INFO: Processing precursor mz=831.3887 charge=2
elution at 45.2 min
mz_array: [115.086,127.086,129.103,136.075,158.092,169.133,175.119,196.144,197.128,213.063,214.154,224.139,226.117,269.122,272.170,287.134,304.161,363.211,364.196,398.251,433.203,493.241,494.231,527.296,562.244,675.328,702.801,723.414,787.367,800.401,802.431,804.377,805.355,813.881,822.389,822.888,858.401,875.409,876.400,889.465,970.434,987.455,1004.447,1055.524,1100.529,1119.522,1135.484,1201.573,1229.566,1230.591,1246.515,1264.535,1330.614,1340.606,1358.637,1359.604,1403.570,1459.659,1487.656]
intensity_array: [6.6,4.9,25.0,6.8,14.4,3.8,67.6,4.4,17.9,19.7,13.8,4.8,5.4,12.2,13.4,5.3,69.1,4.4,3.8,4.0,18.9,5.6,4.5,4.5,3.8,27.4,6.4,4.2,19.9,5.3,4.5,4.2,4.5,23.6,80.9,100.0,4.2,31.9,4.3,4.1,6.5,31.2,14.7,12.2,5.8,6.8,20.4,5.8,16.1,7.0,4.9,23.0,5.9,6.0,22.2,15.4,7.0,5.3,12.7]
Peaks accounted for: {"y1": 175.119, "y2": 304.161, "y3": 433.203, "y4": 562.244, "y5": 675.328, "y6": 804.377, "y7": 875.409, "y8": 1004.447, "y9": 1135.484, "y10": 1264.535, "b3": 398.251, "b4": 527.296, "b6": 787.367, "b7": 858.401, "b8": 987.455, "b8²⁺": 494.231, "b9": 1100.529, "b10": 1229.566, "b11": 1358.637, "b12": 1487.656, "y1-NH3": 158.092, "y2-NH3": 287.134, "y10-H2O": 1246.515, "b2-H2O": 224.139, "b8-NH3": 970.434, "b11-H2O": 1340.606, "a2": 214.154, "prec-H2O²⁺": 822.389, "prec-NH3²⁺": 822.888}
Peptide matches:
1) QLREMEAELEEER 90%
PTMs: none
Calculated monoisotopic mass: 1660.7726 Da
Error: -5.9 ppm
Explained intensity: 72%
Cleavages seen: 10 of 12
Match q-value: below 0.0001
From protein: Myosin motor domain-containing protein (DPMN_026642, A0A9D4RDQ0)
Position in protein: 1490-1502
Organism: Dreissena polymorpha
Order taken from the database: Q1-R3

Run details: Taxon: Dreissena polymorpha. Enzymatic digestion was performed using trypsin. Measurements were performed with Q Exactive HF as the instrument.